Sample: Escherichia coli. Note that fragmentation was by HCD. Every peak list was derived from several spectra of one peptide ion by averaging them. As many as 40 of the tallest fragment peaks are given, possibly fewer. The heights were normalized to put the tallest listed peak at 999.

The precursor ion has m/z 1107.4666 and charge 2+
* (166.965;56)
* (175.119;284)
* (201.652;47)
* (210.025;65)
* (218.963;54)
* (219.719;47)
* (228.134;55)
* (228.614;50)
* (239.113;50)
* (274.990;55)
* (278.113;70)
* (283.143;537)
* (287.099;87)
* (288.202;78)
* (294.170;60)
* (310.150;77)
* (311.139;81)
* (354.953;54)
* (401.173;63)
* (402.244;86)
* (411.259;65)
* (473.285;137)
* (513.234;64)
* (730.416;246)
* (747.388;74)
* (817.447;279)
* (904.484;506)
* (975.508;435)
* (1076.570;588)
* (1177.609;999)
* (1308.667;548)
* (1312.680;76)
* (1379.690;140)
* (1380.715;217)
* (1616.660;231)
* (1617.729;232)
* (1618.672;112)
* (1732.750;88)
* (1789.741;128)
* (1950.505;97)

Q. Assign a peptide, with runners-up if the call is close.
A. FYNGDC(+119.00)AM(+15.99)TTASSGSLANIR
P(correct): 0.99
Other contenders: none in contention

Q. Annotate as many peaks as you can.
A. 175.119 is y1; 228.134 is int(NI); 278.113 is int(YN); 283.143 is a2; 287.099 is int(NGD); 288.202 is y2; 311.139 is b2; 402.244 is y3; 473.285 is y4; 730.416 is y7; 817.447 is y8; 904.484 is y9; 975.508 is y10; 1076.570 is y11; 1177.609 is y12; 1617.729 is y15; 1732.750 is y16; 1789.741 is y17